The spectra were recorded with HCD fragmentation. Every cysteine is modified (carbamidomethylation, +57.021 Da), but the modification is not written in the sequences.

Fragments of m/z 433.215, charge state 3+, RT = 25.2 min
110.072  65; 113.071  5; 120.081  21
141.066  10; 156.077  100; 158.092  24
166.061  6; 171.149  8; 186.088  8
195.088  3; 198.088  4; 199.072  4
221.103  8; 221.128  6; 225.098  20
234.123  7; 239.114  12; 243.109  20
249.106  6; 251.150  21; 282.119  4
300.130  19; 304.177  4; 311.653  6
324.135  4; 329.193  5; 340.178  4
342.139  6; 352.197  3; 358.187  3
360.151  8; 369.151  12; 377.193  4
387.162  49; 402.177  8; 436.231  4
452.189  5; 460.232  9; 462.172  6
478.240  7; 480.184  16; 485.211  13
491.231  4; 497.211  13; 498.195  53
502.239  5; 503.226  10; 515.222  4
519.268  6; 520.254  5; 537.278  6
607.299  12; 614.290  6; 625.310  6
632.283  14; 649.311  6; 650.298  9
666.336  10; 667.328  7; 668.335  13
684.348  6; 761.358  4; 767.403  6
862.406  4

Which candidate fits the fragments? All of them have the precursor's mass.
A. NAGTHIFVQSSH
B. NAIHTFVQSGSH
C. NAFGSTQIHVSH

The peptide is NAIHTFVQSGSH (B). A count of matched b and y ions gives 3 for A, 12 for B and 3 for C.

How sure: high, 99%
Fragment assignments: y(1)+ at 156.077, y(2)+ at 243.109, y(3)+ at 300.130, y(4)+ at 387.162, y(5)+ at 515.222, y(6)+ at 614.290, y(7)+ at 761.358, y(8)+ at 862.406, b(2)+ at 186.088, b(4)+ at 436.231, b(5)+ at 537.278, b(6)+ at 684.348, y(2)-H2O+ at 225.098, y(3)-H2O+ at 282.119, y(4)-H2O+ at 369.151, y(5)-H2O+ at 497.211, y(5)-NH3+ at 498.195, y(5)-H2O++ at 249.106, y(9)-H2O++ at 491.231, b(5)-H2O+ at 519.268, b(5)-NH3+ at 520.254, b(6)-H2O+ at 666.336, a(2)+ at 158.092, int. HT-H2O at 221.103, int. HT at 239.114, int. IH at 251.150, int. IHT at 352.197, int. QSGS at 360.151, immonium H at 110.072, immonium F at 120.081